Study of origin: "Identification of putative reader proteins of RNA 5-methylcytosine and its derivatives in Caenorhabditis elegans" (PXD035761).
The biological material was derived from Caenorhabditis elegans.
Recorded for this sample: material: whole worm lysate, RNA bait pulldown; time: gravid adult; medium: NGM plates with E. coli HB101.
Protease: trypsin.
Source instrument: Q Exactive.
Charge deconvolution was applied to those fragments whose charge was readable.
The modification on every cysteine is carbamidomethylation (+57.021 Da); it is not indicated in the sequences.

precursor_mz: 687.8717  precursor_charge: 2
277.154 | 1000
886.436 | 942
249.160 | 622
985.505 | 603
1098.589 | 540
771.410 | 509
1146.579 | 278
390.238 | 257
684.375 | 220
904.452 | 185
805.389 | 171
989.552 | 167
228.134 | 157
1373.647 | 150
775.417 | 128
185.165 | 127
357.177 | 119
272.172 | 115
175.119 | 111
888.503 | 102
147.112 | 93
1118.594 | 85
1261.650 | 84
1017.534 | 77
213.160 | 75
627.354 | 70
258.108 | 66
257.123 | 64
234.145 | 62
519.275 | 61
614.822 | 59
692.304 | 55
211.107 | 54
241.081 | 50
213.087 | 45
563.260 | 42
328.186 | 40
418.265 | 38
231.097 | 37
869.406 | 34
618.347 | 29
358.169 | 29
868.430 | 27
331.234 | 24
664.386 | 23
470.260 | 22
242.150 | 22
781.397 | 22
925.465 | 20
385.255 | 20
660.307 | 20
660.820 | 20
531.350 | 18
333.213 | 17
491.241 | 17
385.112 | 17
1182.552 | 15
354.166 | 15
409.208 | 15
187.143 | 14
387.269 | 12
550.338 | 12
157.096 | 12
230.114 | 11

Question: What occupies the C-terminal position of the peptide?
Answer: Arginine, R.

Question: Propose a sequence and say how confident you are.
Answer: IYLVDSGGANLPR (confidence 99%)

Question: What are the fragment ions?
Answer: 175.119 y1 | 185.165 int LV-CO | 213.160 int LV | 228.134 int NL | 249.160 a2 | 272.172 y2 | 277.154 b2 | 328.186 int LVD | 385.255 y3 | 390.238 b3 | 627.354 y6 | 684.375 y7 | 771.410 y8 | 868.430 y9-H2O | 869.406 y9-NH3 | 886.436 y9 | 985.505 y10 | 1098.589 y11 | 1261.650 y12

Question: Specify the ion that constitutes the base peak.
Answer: m/z 277.154 is identified as b2, representing the first 2 residues (IY), charge 1+.